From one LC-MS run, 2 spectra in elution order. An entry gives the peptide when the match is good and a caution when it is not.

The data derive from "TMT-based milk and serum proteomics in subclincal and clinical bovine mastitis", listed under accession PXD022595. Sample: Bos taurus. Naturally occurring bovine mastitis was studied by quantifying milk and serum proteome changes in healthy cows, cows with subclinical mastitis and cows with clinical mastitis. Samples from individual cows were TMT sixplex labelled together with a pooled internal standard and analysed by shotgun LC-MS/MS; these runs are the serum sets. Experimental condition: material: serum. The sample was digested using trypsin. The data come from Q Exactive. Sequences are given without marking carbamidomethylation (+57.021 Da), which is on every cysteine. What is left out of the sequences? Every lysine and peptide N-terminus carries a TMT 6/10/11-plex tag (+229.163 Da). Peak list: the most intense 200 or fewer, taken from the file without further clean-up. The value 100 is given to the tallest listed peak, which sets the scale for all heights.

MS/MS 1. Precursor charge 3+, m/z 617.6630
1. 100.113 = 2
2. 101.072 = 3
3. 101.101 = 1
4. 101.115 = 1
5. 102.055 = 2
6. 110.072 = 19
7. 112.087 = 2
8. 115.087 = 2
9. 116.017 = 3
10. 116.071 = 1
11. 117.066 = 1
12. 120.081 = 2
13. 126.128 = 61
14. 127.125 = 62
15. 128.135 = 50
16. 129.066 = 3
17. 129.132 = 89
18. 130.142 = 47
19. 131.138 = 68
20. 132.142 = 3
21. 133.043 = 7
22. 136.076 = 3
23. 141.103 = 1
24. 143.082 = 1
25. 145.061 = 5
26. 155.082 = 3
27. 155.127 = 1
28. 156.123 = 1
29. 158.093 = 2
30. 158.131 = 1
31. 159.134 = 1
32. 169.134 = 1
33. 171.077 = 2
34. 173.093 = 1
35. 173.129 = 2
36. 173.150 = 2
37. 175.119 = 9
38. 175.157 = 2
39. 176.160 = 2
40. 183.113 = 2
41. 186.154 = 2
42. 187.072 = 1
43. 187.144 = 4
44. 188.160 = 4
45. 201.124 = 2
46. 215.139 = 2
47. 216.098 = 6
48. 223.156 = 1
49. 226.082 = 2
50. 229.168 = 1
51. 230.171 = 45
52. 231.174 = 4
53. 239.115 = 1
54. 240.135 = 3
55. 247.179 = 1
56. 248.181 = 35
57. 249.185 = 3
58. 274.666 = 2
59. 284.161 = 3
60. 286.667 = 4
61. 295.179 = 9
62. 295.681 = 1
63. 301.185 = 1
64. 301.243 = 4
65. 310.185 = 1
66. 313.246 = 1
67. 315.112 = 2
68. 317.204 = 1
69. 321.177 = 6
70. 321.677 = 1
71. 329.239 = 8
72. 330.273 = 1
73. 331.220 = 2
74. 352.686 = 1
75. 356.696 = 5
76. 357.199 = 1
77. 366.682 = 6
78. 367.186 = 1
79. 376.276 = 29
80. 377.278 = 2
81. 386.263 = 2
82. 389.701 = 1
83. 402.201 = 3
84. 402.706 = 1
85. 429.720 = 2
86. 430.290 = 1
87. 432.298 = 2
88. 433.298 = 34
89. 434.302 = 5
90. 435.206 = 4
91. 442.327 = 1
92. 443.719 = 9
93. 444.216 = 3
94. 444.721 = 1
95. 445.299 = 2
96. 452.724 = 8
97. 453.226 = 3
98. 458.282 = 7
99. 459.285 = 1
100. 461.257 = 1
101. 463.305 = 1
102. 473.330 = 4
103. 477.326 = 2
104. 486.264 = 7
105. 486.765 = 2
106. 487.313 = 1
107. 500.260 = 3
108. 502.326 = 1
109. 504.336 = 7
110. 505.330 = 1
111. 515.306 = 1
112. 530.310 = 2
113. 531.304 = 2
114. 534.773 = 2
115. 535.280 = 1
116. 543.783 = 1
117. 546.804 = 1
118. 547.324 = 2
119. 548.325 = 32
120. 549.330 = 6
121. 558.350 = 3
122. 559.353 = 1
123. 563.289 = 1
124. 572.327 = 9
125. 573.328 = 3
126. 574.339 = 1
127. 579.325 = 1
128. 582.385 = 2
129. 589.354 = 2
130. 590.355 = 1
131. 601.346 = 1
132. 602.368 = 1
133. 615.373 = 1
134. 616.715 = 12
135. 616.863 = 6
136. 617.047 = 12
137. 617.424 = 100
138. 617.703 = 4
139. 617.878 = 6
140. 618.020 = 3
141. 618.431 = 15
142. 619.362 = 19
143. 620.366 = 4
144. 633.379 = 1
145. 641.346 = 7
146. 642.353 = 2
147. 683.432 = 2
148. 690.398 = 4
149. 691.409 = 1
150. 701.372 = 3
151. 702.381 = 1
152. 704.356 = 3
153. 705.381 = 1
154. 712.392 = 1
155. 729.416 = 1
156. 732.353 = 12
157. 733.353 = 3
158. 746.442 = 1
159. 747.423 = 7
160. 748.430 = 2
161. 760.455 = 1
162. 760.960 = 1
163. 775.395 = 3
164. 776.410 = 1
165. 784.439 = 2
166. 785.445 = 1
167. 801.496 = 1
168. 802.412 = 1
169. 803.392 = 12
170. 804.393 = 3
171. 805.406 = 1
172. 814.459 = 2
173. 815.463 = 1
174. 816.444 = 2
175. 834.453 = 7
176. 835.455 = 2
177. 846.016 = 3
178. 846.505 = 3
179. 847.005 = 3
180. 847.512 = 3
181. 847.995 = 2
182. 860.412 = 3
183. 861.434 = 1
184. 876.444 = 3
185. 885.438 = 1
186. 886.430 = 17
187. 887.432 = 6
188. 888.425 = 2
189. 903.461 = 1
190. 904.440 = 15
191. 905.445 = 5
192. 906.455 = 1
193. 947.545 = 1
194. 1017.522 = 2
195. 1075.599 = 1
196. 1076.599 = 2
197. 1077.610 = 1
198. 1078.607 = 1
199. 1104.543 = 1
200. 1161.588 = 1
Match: VENCATLSGAAN(+0.98)GK
Probability correct: 0.99
PTMs: deamidation on N12; Error: +3.4 ppm; Explained intensity: 61%; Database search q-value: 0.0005; Protein: Tetranectin (CLEC3B, Q2KIS7); Protein's organism: Bos taurus; Order not fixed by the main ion series: none
Peaks accounted for: 101.07 internal-GA-CO, 102.06 immonium E, 115.09 internal-AA-CO, 117.07 internal-SG-CO, 126.13 tag reporter, 127.13 tag reporter, 128.14 tag reporter, 129.07 internal-GA, 129.13 tag reporter, 130.14 tag reporter, 131.14 tag reporter, 132.14 tag reporter isotope, 133.04 immonium C(cam), 143.08 internal-AA, 145.06 internal-SG, 155.08 internal-AT-H2O, 173.09 internal-AT, 173.13 internal-LS-CO, 183.11 internal-LS-H2O, 187.07 internal-AN(+0.98), 187.14 internal-TL-CO, 201.12 internal-LS, 215.14 internal-TL, 216.10 internal-SGA, 230.17 cleaved tag, 231.17 cleaved tag isotope, 274.67 y3^2+, 301.24 a1, 310.19 y4^2+, 329.24 b1, 376.28 y1, 377.28 y1 isotope, 430.29 a2, 433.30 y2, 434.30 y2 isotope, 458.28 b2, 459.29 b2 isotope, 531.30 y3-NH3, 548.33 y3, 549.33 y3 isotope, 572.33 b3, 573.33 b3 isotope, 619.36 y4, 620.37 y4 isotope, 690.40 y5, 732.35 b4, 733.35 b4 isotope, 747.42 y6, 748.43 y6 isotope, 775.40 a5, 803.39 b5, 804.39 b5 isotope, 816.44 y7-H2O, 834.45 y7, 835.46 y7 isotope, 876.44 a6, 886.43 b6-H2O, 887.43 b6-H2O isotope, 904.44 b6, 905.45 b6 isotope, 906.46 b6 2nd isotope, 947.55 y8, 1017.52 b7, 1161.59 b9

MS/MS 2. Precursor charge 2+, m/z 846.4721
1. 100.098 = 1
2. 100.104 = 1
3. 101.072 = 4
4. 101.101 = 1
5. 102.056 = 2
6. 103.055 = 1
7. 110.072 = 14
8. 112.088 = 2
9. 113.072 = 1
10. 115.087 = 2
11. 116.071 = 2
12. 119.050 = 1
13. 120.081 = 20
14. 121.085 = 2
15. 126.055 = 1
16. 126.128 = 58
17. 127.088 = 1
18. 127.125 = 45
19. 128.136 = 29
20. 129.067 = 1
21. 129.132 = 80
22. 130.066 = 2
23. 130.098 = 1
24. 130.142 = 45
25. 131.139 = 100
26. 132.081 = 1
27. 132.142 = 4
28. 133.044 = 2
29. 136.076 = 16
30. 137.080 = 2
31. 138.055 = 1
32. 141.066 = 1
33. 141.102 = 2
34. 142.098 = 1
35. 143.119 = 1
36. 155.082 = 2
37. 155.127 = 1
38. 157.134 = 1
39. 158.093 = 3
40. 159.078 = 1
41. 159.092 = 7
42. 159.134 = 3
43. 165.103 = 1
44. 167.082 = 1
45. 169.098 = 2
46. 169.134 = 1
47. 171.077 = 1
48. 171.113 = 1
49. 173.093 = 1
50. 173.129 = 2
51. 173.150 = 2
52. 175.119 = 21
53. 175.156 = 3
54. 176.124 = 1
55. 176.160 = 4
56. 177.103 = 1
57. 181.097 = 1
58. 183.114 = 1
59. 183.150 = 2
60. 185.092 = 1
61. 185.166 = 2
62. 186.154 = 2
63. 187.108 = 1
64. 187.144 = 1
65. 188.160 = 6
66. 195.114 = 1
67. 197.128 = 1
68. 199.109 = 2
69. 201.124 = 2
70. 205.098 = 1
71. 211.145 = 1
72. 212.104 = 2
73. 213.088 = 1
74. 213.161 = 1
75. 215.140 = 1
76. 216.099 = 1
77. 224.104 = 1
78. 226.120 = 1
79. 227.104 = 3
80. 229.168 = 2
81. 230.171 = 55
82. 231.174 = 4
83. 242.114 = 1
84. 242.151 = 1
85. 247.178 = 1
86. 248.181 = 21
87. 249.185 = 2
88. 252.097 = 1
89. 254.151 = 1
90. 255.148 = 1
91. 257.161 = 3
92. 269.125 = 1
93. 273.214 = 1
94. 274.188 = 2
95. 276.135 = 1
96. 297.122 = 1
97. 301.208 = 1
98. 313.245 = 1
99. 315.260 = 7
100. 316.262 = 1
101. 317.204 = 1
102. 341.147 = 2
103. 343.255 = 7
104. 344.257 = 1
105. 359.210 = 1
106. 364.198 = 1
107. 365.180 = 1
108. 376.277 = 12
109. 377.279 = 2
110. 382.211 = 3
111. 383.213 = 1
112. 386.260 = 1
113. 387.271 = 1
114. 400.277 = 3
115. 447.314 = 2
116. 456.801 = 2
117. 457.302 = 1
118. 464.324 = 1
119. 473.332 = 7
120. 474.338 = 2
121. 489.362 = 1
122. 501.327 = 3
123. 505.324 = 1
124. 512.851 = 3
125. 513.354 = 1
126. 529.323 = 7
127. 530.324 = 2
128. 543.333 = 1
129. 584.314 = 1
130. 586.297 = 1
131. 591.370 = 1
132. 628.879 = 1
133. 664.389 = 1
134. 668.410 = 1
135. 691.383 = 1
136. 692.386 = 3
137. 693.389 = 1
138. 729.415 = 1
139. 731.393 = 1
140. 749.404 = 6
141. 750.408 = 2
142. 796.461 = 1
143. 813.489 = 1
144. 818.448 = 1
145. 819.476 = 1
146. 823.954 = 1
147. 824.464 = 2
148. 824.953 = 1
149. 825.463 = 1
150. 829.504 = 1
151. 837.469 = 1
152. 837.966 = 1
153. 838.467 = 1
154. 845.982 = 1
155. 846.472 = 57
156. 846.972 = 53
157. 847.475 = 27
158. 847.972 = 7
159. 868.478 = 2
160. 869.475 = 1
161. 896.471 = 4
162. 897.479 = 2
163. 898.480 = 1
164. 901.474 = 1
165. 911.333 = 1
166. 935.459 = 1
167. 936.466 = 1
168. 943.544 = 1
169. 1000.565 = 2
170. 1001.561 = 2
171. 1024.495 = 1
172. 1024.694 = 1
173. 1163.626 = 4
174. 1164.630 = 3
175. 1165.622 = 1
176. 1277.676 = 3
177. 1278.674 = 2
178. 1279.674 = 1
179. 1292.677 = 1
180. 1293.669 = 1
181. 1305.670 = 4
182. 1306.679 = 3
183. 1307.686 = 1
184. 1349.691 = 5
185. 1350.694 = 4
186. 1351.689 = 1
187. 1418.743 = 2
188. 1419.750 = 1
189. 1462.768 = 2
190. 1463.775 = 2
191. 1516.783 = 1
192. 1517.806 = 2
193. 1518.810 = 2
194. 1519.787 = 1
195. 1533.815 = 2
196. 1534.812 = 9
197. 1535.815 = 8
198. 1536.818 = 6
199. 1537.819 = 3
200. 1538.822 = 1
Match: LGEYGFQN(-17.03)ALIVR
Probability correct: 0.50
Other possibilities: LGEYGFQ(-17.03)NALIVR (confidence 0.20)
Peaks accounted for (first sequence): 101.07 immonium Q, 102.06 immonium E, 112.09 immonium R-NH3, 120.08 immonium F, 121.09 immonium F isotope, 126.13 tag reporter, 127.13 tag reporter, 128.14 tag reporter, 129.13 tag reporter, 130.14 tag reporter, 131.14 tag reporter, 132.14 tag reporter isotope, 136.08 immonium Y, 137.08 immonium Y isotope, 158.09 y1-NH3, 175.12 y1, 176.12 y1 isotope, 230.17 cleaved tag, 231.17 cleaved tag isotope, 257.16 y2-NH3, 274.19 y2, 297.12 internal-QN(-17.03)A, 315.26 a1, 316.26 a1 isotope, 343.26 b1, 344.26 b1 isotope, 387.27 y3, 400.28 b2, 501.33 a3, 529.32 b3, 530.32 b3 isotope, 664.39 a4, 668.41 y6, 692.39 b4, 693.39 b4 isotope, 731.39 b5-H2O, 749.40 b5, 750.41 b5 isotope, 796.46 y7, 837.47 precursor-H2O^2+, 837.97 precursor-H2O^2+ isotope, 838.47 precursor-H2O^2+ 2nd isotope, 846.47 precursor^2+, 846.97 precursor^2+ isotope, 847.48 precursor^2+ 2nd isotope, 847.97 precursor^2+ 3rd isotope, 868.48 a6, 869.48 a6 isotope, 896.47 b6, 897.48 b6 isotope, 898.48 b6 2nd isotope, 943.54 y8, 1000.57 y9, 1001.56 y9 isotope, 1163.63 y10, 1164.63 y10 isotope, 1277.68 a10, 1278.67 a10 isotope, 1279.67 a10 2nd isotope, 1292.68 y11, 1293.67 y11 isotope, 1305.67 b10, 1306.68 b10 isotope, 1307.69 b10 2nd isotope, 1349.69 y12, 1350.69 y12 isotope, 1351.69 y12 2nd isotope, 1418.74 b11, 1419.75 b11 isotope, 1517.81 b12, 1518.81 b12 isotope